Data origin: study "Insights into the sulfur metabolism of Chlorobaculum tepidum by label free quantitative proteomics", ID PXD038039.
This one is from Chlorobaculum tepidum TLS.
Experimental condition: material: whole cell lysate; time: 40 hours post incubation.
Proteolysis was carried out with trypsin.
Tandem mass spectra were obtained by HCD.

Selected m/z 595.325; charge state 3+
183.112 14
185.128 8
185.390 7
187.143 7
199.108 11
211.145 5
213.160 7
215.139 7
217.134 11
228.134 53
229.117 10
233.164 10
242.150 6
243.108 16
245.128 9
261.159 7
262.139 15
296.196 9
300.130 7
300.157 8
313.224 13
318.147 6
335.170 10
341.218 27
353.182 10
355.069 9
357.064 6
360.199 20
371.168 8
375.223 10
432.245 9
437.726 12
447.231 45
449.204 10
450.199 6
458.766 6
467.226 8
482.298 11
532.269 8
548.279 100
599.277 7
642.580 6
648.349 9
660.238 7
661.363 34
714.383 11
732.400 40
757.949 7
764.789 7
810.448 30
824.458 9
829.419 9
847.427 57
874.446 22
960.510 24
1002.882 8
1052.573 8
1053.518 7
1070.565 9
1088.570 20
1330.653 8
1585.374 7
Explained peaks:
185.128	internal AI
187.143	internal LT-CO
213.160	internal VI
215.139	internal LT
228.134	b3
229.117	internal ID
242.150	internal GAI
243.108	internal NQ
300.130	internal NQG
300.157	internal AID
313.224	a4
341.218	b4
360.199	y3
371.168	internal NQGA
447.231	y4
548.279	y5
661.363	y6
714.383	y7-H2O
732.400	y7
824.458	b9
829.419	y8-H2O
847.427	y8
960.510	y9
1052.573	b11
1070.565	y11-H2O
1088.570	y11
Top candidate: GAVIINQGAIDALTSGQR
Estimated probability: 99%
Other candidates: none close
Chemical formula: C75H130N24O26 | Share of listed intensity explained: 62% | Cleavages seen: 10 of 17 | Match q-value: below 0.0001 | From protein: Glutamate 5-kinase (proB, Q8KCG4) | Organism: Chlorobaculum tepidum | Observed mass: 1782.953 Da | Order not shown by the fragments: G1-V3, I5-Q7, G8-A9, G16-R18